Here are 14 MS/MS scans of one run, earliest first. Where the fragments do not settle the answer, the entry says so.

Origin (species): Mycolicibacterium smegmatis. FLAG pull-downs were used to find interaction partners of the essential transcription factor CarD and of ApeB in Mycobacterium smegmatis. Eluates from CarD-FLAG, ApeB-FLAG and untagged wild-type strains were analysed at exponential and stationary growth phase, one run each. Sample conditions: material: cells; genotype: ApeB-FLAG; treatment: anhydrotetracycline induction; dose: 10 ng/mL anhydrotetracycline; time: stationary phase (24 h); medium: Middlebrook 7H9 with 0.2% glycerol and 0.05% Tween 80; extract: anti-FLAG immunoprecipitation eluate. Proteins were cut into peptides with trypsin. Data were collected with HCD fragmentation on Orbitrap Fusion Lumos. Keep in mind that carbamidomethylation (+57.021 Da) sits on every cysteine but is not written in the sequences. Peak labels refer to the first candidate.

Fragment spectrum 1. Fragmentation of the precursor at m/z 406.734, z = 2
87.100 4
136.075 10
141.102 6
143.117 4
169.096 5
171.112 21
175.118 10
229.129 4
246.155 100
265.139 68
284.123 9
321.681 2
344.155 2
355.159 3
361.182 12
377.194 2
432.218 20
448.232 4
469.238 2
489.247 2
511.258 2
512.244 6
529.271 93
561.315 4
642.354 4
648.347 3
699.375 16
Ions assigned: 175.118 y1 +R, 246.155 y2 +A, 361.182 y3 +D, 432.218 y4 +A, 529.271 y5 +P, 265.139 y5^2+, 642.354 y6 +L, 321.681 y6^2+, 699.375 y7 +G, 171.112 b2 +LG, 229.129 y2-NH3, 344.155 y3-NH3, 511.258 y5-H2O, 512.244 y5-NH3, 143.117 a2, 141.102 PA-CO internal, 169.096 PA internal, 284.123 PAD internal, 355.159 PADA internal
Interpretation: LGLPADAR 99%

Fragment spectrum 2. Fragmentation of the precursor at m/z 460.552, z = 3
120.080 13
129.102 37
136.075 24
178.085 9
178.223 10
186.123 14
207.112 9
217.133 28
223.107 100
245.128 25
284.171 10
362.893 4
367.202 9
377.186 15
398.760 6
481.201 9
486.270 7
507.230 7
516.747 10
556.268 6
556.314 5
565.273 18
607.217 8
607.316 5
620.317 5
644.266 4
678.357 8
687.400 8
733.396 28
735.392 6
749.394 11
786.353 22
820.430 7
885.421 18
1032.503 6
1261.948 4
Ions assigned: 284.171 y2 +HK, 786.353 y6, 885.421 y7 +V, 516.747 y8^2+ +F, 565.273 y9^2+ +P, 377.186 y9^3+, 129.102 y1-H2O, 556.268 y9-H2O^2+, 223.107 a2, 217.133 PF-CO internal, 245.128 PF internal, 120.080 F immonium, 136.075 Y immonium
Interpretation: SYPFVNEQMHK 99%

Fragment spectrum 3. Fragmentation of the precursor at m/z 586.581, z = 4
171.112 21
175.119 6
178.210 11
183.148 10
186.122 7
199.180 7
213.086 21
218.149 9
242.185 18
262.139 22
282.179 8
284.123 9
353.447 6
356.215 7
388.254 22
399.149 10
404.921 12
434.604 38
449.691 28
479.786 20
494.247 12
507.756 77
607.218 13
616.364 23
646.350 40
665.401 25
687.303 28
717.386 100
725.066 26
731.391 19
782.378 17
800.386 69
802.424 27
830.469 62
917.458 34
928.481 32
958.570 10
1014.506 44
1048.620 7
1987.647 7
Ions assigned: 218.149 y2 +AK, 388.254 y4 +GL, 616.364 y6 +LD, 731.391 y7 +D, 802.424 y8 +A, 917.458 y9 +D, 1014.506 y10 +P, 507.756 y10^2+, 725.066 y21^3+, 171.112 b2 +AV, 1048.620 b10, 665.401 b13^2+ +PIA, 282.179 PIA internal, 284.123 APD internal, 399.149 PDAD internal
Interpretation: AVLKVHSQGKPIAPDADLDGLAK 90%
Probably co-isolated: ETDRNALKIAETQLR/3 at m/z 586.65, with 175.119 y1, 646.350 y5, 687.303 b6, 717.386 y6, 800.386 b7, 830.469 y7, 928.481 b8

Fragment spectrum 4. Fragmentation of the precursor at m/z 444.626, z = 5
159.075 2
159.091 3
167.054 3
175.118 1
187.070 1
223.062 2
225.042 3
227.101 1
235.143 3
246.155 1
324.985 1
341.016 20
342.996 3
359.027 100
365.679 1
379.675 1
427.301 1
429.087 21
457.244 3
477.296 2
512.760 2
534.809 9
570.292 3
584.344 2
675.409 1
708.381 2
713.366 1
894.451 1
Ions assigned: 175.118 y1 +R, 713.366 y6, 457.244 y8^2+ +SL, 570.292 y10^2+ +PE, 187.070 b2 +GE, 894.451 b8, 512.760 y9-H2O^2+, 365.679 b7-NH3^2+, 159.075 a2, 159.091 W immonium
Interpretation: GEVVHPQFWPESLDHTGKR 90%

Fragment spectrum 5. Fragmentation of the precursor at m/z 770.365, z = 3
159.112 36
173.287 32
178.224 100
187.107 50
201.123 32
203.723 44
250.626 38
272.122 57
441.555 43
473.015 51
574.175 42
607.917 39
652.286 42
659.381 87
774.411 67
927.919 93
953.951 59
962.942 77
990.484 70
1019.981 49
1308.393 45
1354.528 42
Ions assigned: 659.381 y7, 774.411 y8 +D, 990.484 y10 +DT, 962.942 y18^2+, 272.122 b3 +GDV
Interpretation: GDVLAARPDCTYDTDGASAVVR 60%

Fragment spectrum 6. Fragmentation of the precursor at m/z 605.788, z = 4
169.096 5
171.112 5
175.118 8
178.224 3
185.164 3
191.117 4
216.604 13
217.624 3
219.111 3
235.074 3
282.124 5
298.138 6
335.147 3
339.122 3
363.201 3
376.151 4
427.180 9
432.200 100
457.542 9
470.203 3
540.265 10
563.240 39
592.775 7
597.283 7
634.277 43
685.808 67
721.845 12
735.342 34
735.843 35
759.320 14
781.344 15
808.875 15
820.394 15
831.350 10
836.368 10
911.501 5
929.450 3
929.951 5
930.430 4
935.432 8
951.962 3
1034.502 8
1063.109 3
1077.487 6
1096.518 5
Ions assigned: 175.118 y1 +R, 335.147 y2 +C, 432.200 y3 +P, 216.604 y3^2+, 563.240 y4 +M, 282.124 y4^2+, 634.277 y5 +A, 781.344 y6 +F, 171.112 b2 +GI, 597.283 b6, 820.394 b16^2+, 929.450 b18^2+ +FA, 169.096 PA internal, 191.117 FA-CO internal, 219.111 FA internal, 298.138 PAE internal, 427.180 PAEE internal, 540.265 PAEEL internal, 929.951 b18^2+ 13C
Interpretation: GIPAEELPAHHAMADVFAMPCR 90%

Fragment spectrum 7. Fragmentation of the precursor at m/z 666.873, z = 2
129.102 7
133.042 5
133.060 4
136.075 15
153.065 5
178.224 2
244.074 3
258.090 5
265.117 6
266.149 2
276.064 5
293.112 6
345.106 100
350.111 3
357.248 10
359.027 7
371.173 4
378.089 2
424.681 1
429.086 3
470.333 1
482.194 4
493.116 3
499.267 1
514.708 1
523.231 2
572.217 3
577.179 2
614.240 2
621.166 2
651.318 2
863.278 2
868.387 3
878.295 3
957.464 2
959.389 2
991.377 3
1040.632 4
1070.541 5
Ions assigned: 357.248 y3 +PLK, 470.333 y4 +I, 1040.632 y10, 293.112 b2 +YE, 129.102 y1-H2O, 265.117 a2, 136.075 Y immonium
Interpretation: YETGADLLIPLK 90%

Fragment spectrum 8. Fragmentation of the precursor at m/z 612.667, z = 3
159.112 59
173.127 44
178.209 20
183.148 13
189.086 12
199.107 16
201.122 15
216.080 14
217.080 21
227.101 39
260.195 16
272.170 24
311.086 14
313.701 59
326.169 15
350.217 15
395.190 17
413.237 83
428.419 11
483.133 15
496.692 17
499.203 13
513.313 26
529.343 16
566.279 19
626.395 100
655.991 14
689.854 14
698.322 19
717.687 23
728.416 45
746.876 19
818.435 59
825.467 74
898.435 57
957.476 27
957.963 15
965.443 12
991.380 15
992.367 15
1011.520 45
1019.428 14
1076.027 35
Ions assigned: 260.195 y2 +LK, 728.416 y6, 825.467 y7 +P, 413.237 y7^2+, 818.435 y13^2+, 201.122 b2 +SL, 898.435 b7, 1011.520 b8 +L, 173.127 a2, 566.279 PPIEE internal, 698.322 PREWE internal
Interpretation: SLPREWELPPIEELK 90%

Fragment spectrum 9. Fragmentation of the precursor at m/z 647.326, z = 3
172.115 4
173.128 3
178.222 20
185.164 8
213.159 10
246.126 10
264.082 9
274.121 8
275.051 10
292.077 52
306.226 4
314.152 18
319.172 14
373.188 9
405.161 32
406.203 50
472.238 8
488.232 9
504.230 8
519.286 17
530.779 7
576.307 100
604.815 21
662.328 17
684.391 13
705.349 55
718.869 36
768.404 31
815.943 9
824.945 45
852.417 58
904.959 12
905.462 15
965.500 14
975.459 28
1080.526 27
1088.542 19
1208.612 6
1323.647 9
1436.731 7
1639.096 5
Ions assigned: 319.172 y3 +SGR, 406.203 y4 +S, 519.286 y5 +I, 576.307 y6 +G, 705.349 y7 +E, 852.417 y8 +F, 965.500 y9 +I, 1080.526 y10 +D, 1208.612 y11 +K, 604.815 y11^2+, 1323.647 y12 +D, 662.328 y12^2+, 1436.731 y13 +L, 718.869 y13^2+, 768.404 y14^2+ +V, 824.945 y15^2+ +L, 904.959 y16^2+ +C, 292.077 b2 +MC, 405.161 b3 +L, 504.230 b4 +V, 975.459 b8, 488.232 b8^2+, 1088.542 b9 +I, 815.943 y15-H2O^2+, 264.082 a2, 185.164 LV-CO internal, 213.159 LV internal, 246.126 CL-CO internal, 274.121 CL internal, 373.188 CLV internal, 472.238 LDKD internal, 905.462 y16^2+ 13C
Interpretation: MCLVLDKDIFEGISSGR 99%

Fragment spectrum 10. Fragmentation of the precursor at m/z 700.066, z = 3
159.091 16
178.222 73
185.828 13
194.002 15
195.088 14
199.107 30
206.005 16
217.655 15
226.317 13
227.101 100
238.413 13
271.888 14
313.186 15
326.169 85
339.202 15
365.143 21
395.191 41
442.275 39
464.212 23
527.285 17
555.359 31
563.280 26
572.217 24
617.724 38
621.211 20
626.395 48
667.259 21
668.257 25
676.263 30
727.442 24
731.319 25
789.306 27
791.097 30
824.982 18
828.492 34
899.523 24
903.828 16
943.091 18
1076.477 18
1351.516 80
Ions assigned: 442.275 y4, 555.359 y5 +L, 626.395 y6 +A, 727.442 y7 +T, 828.492 y8 +T, 899.523 y9 +A
Interpretation: TGSVAAAVVASSVVATTALPAVR 90%

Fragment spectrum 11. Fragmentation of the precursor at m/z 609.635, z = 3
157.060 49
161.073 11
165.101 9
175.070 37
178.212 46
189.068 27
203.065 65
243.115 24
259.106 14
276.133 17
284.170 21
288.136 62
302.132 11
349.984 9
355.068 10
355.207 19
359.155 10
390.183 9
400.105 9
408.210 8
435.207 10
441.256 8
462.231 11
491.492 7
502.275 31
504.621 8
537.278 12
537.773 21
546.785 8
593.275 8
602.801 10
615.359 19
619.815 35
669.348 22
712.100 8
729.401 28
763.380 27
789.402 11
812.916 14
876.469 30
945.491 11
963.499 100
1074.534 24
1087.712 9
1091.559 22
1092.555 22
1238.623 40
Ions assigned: 284.170 y2 +HK, 355.207 y3 +A, 502.275 y4 +F, 615.359 y5 +L, 729.401 y6 +N, 876.469 y7 +F, 963.499 y8 +S, 1091.559 y9 +Q, 1238.623 y10 +F, 619.815 y10^2+, 669.348 y11^2+ +V, 763.380 y13^2+ +GM, 812.916 y14^2+ +V, 203.065 b2 +SD, 302.132 b3 +V, 359.155 b4 +G, 945.491 y8-H2O, 1074.534 y9-NH3, 537.278 y9-H2O^2+, 537.773 y9-NH3^2+, 175.070 a2, 161.073 GM-CO internal, 189.068 GM internal, 276.133 FQ internal, 288.136 VGM internal, 435.207 GMVF internal, 462.231 VFQS internal, 1092.555 y9 13C
Interpretation: SDVGMVFQSFNLFAHK 99%

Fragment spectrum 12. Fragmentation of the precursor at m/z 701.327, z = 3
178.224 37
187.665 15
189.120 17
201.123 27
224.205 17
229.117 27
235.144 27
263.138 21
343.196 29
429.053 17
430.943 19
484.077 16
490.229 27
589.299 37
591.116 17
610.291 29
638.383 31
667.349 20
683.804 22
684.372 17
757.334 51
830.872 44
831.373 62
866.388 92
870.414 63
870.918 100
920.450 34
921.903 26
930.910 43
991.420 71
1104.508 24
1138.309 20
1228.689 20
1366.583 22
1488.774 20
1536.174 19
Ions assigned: 610.291 y5, 991.420 y8 +EHD, 1104.508 y9 +I, 1366.583 y11 +DF, 683.804 y11^2+, 757.334 y12^2+ +F, 830.872 y13^2+ +F, 866.388 y14^2+ +A, 930.910 y15^2+ +E, 589.299 b6, 921.903 y15-H2O^2+, 831.373 y13^2+ 13C
Interpretation: AAVEAFFDFIEHDSQGYR 90%

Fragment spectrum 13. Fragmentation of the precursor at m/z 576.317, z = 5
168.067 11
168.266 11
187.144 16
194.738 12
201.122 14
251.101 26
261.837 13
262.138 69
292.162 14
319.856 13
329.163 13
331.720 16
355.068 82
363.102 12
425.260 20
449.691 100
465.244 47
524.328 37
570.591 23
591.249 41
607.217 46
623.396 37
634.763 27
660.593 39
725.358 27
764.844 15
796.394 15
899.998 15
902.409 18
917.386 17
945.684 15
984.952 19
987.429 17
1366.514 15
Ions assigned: 425.260 y3 +IHR, 524.328 y4 +V, 623.396 y5 +V, 465.244 b4, 725.358 b6 +PY, 796.394 b7 +A
Interpretation: HVEVPYAATIIDRIEVFDSVVVIHR 90%

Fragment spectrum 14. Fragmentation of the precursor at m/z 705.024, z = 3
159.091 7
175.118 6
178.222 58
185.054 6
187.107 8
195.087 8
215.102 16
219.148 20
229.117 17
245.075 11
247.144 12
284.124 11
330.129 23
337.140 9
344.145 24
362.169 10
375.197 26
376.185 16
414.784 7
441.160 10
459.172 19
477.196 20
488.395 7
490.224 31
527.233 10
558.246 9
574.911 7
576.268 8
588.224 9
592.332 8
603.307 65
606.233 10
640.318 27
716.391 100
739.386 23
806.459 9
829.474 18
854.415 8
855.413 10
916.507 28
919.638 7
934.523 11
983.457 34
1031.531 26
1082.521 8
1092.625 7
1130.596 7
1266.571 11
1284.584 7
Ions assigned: 175.118 y1 +R, 375.197 y3 +EA, 490.224 y4 +D, 603.307 y5 +I, 716.391 y6 +L, 829.474 y7 +I, 916.507 y8 +S, 1031.531 y9 +D, 1130.596 y10 +V, 195.087 b2 +GH, 527.233 b5 +NFA, 640.318 b6 +I, 739.386 b7 +V, 854.415 b8 +D, 983.457 b9 +E, 1082.521 b10 +V, 1284.584 b12 +DS, 1266.571 b12-H2O, 187.107 VD-CO internal, 215.102 VD internal, 229.117 EV internal, 245.075 DE internal, 344.145 VDE internal, 459.172 DEVD internal
Interpretation: GHNFAIVDEVDSILIDEAR 99%